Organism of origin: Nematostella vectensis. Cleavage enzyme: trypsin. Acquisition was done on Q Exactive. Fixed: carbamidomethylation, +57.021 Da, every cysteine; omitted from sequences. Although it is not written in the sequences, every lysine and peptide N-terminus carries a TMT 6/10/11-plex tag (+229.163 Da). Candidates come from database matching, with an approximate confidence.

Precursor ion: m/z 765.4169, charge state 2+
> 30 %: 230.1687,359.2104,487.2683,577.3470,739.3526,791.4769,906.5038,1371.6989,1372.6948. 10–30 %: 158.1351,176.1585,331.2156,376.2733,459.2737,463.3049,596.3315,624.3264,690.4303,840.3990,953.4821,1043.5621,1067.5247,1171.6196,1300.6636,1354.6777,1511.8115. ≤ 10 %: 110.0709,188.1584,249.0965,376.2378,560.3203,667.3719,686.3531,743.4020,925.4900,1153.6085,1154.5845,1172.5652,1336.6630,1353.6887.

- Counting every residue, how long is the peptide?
  It has 9 residues.

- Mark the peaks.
  376.2733 y1, 463.3049 y2, 577.3470 y3, 690.4303 y4, 791.4769 y5, 906.5038 y6, 1043.5621 y7, 1171.6196 y8, 359.2104 b1, 487.2683 b2, 624.3264 b3, 739.3526 b4, 840.3990 b5, 953.4821 b6, 1067.5247 b7, 560.3203 y3-17, 1153.6085 y8-18, 1154.5845 y8-17, 331.2156 a1, 459.2737 a2, 596.3315 a3, 925.4900 a6, 110.0709 immonium H, 230.1687 intact tag

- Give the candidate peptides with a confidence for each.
  EQHDTLNSK
Match probability: 99%
Runners-up: -

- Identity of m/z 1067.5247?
  The ion at m/z 1067.5247 is b7, corresponding to the first 7 residues (EQHDTLN), charge 1+.

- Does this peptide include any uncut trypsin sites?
  No, none.

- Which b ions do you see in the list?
  b1, b2, b3, b4, b5, b6 and b7.

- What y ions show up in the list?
  y1, y2, y3, y4, y5, y6, y7 and y8.